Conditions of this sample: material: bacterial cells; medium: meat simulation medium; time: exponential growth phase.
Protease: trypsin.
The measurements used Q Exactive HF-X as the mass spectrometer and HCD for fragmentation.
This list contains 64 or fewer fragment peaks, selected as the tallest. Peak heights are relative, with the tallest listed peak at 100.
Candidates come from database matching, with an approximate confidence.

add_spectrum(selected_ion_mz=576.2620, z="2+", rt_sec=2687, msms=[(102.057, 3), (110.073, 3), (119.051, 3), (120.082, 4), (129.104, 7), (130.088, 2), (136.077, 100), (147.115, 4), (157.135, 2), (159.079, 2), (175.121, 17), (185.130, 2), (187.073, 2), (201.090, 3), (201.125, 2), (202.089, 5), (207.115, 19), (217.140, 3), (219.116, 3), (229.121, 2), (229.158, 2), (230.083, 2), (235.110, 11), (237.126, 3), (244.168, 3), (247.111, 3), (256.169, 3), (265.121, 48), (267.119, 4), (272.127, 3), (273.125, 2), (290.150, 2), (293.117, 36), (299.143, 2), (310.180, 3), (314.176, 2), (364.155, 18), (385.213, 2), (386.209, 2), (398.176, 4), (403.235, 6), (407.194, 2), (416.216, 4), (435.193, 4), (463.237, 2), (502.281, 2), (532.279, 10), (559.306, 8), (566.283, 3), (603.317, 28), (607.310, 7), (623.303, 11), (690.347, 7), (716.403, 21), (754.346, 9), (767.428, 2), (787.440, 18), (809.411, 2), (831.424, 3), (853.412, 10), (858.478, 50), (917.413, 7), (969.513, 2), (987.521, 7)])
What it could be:
1. AYYMGPM(+15.99)FR (prob. 0.70)
2. AYYM(+15.99)GPMFR (prob. 0.25)
The site of the modification is ambiguous.
Protein: Histidine--tRNA ligase (hisS, A0ABS7V4L8)
Protein's organism: Leuconostoc gelidum
Observed mass: 1150.509 Da
Peak identities, assuming the first: 175.121 is y1 | 566.283 is y4 | 623.303 is y5 | 754.346 is y6 | 917.413 is y7 | 235.110 is b2 | 398.176 is b3 | 502.281 is y4-CH4SO | 559.306 is y5-CH4SO | 690.347 is y6-CH4SO | 853.412 is y7-CH4SO | 207.115 is a2 | 120.082 is imm. F | 136.077 is imm. Y
Likely interfering peptide: YEAALAELDR [z=2] - 290.150 is y2 | 293.117 is b2 | 364.155 is b3 | 403.235 is y3 | 435.193 is b4 | 532.279 is y4 | 603.317 is y5 | 716.403 is y6 | 787.440 is y7 | 858.478 is y8 | 987.521 is y9